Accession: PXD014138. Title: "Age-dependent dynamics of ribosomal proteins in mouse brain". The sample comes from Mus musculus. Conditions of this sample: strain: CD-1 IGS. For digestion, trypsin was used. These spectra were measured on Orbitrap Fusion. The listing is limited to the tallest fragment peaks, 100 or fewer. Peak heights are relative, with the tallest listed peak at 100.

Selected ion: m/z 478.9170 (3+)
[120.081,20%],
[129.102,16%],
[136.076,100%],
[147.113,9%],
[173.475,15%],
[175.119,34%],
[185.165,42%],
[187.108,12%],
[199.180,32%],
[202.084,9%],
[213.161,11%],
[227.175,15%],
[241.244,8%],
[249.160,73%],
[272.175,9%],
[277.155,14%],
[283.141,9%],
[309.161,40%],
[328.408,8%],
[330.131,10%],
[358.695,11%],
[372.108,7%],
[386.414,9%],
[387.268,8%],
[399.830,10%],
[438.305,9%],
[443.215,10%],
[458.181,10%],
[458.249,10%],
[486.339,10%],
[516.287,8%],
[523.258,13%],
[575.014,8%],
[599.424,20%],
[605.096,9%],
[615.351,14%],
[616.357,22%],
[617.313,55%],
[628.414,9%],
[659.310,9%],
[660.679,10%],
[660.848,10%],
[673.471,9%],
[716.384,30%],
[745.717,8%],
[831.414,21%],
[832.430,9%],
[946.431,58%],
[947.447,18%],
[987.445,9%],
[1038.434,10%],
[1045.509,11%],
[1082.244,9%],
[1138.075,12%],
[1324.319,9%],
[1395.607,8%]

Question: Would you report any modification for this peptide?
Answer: The answer is no.

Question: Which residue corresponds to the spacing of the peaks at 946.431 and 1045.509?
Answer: The step is 99.078; valine (V) has residue mass 99.068 and matches it.

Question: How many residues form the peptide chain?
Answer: Residues: 12.

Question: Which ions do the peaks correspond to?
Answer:
* 175.119 = y1
* 617.313 = y5
* 309.161 = y5^2
* 716.384 = y6
* 358.695 = y6^2
* 831.414 = y7
* 946.431 = y8
* 1045.509 = y9
* 523.258 = y9^2
* 277.155 = b2
* 249.160 = a2
* 185.165 = internal LV-CO
* 199.180 = internal IL-CO
* 213.161 = internal LV
* 227.175 = internal IL
* 330.131 = internal VDD
* 443.215 = internal LVDD
* 120.081 = imm(F)
* 136.076 = imm(Y)

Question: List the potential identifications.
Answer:
1) YILVDDVHGTFR (confidence 99%)

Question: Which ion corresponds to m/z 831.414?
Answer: For m/z 831.414, the assignment is y7: the last 7 residues (DVHGTFR), charge 1+.

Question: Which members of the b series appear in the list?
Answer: b2.